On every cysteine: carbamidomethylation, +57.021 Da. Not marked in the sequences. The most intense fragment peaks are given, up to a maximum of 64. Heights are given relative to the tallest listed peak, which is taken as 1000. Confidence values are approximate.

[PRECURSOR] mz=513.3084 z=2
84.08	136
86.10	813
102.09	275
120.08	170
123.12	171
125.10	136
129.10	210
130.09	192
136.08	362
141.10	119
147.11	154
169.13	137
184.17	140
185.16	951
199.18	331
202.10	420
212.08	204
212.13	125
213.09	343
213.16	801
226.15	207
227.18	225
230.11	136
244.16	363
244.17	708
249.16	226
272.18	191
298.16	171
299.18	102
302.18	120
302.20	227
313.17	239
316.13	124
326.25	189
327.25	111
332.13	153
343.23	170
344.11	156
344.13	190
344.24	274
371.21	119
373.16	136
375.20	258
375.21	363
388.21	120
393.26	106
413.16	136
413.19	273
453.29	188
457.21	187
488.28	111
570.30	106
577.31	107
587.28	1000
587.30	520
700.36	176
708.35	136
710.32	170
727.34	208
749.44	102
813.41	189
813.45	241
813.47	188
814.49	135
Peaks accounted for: Imm-K-NH3 at 84.08, Imm-L/I at 86.10, y1-H2O at 129.10, y1-NH3 at 130.09, y1 at 147.11, a2 at 185.16, b2 at 213.16, y2-H2O at 226.15, y2 at 244.17, b3 at 326.25, internal PDM at 344.13, y3 at 375.21, internal IPDM at 457.21, y5 at 587.28, y6 at 700.36, y7 at 813.45
Candidate: VILIPDMPK
Match probability: 0.99
Alternatives: n/a
PTMs: none | Mass error: +3.1 ppm | Intensity explained: 41% | Order not fixed by the main ion series: V1-I2, P5-D6

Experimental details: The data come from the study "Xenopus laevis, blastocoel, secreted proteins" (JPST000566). Sample species: Xenopus laevis. Enzyme: trypsin.